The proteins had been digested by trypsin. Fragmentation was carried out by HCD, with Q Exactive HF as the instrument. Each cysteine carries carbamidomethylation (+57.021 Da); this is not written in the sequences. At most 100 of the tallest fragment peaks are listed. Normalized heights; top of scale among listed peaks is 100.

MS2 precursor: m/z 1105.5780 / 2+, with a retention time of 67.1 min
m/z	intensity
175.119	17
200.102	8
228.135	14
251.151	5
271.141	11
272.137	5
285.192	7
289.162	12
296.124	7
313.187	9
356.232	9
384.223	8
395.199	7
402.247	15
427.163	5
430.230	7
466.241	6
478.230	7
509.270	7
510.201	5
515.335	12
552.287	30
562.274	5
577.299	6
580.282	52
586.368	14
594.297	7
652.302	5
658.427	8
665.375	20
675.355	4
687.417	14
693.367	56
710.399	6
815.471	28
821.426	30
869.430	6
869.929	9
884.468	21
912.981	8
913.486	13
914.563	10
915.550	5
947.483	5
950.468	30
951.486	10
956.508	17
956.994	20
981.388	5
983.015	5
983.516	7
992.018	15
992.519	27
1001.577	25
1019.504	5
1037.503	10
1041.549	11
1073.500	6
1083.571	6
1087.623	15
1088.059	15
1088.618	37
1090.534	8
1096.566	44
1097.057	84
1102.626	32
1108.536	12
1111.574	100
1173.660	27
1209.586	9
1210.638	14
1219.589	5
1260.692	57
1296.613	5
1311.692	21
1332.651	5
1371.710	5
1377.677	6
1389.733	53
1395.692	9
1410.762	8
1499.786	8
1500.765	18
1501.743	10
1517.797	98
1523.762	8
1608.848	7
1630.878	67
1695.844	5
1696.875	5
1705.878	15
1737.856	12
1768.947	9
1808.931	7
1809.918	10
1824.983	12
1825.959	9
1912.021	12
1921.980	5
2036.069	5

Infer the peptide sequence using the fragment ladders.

For precursor m/z 1105.5780 and charge 2+: neutral mass 2209.141 Da.

The y ladder begins at 19.018 (water plus a proton) and is read from the C-terminus:
y1 175.119: +156.101 = R
y2 289.162: +114.043 = N
y3 402.247: +113.085 = L/I
y4 515.335: +113.088 = L/I
y5 586.368: +71.033 = A
y6 687.417: +101.049 = T
y7 815.471: +128.054 = Q
y9 1001.577: +186.106 = maybe S + V; order not shown
y10 1102.626: +101.049 = T
y11 1173.660: +71.034 = A
y12 1260.692: +87.032 = S
y13 1389.733: +129.041 = E
y14 1517.797: +128.064 = Q
y15 1630.878: +113.081 = L/I
Remainder from the last y ion to MH+: 579.27 = residues not identified by this step

Series: b; read from: N-terminus; start: a proton (1.007):
b 228.135: +227.128 = maybe A + R, or L/I + N, or Q + V; order not shown
b 580.282: +352.147 = residues not identified by this step
b 693.367: +113.085 = L/I
b 821.426: +128.059 = Q
b 950.468: +129.042 = E
b 1037.503: +87.035 = S
b 1108.536: +71.033 = A
b 1209.586: +101.050 = T
b 1296.613: +87.027 = S
b 1395.692: +99.079 = V
b 1523.762: +128.070 = Q
b 1695.844: +172.082 = maybe A + T; order not shown
b 1808.931: +113.087 = L/I
b 2036.069: +227.138 = maybe A + R, or L/I + N, or Q + V; order not shown
From: last b ion; to: whole peptide (MH+ - H2O); difference: 156.07 = R

Combined: {227.128}{352.147}LQESATSVQTALLNR. These steps give only the mass of each gap. L = Leu or Ile.

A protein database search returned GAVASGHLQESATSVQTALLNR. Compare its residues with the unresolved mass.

- GAV: calculated 227.127, observed 227.128
- ASGH: calculated 352.150, observed 352.147
Its calculated mass is 2209.145 Da, and the precursor gives 2209.141.

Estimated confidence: 99%
Labelled peaks:
  175.119 y1
  289.162 y2
  402.247 y3
  515.335 y4
  586.368 y5
  687.417 y6
  815.471 y7
  1001.577 y9
  1102.626 y10
  1173.660 y11
  1260.692 y12
  1389.733 y13
  1517.797 y14
  1630.878 y15
  884.468 y16(2+)
  1824.983 y17
  912.981 y17(2+)
  1912.021 y18
  956.508 y18(2+)
  992.018 y19(2+)
  1041.549 y20(2+)
  228.135 b3
  580.282 b7
  693.367 b8
  821.426 b9
  950.468 b10
  1037.503 b11
  1108.536 b12
  1209.586 b13
  1296.613 b14
  1395.692 b15
  1523.762 b16
  1695.844 b18
  1808.931 b19
  1921.980 b20
  2036.069 b21
  272.137 y2-NH3
  1371.710 y13-H2O
  1499.786 y14-H2O
  1500.765 y14-NH3
  947.483 y18-H2O(2+)
  983.015 y19-H2O(2+)
  983.516 y19-NH3(2+)
  562.274 b7-H2O
  675.355 b8-H2O
  1019.504 b11-H2O
  1090.534 b12-H2O
  1377.677 b15-H2O
  552.287 a7
  665.375 a8
  1096.566 parent-H2O(2+)
  1097.057 parent-NH3(2+)
  251.151 int. HL
  913.486 y17(2+) iso1
  992.519 y19(2+) iso1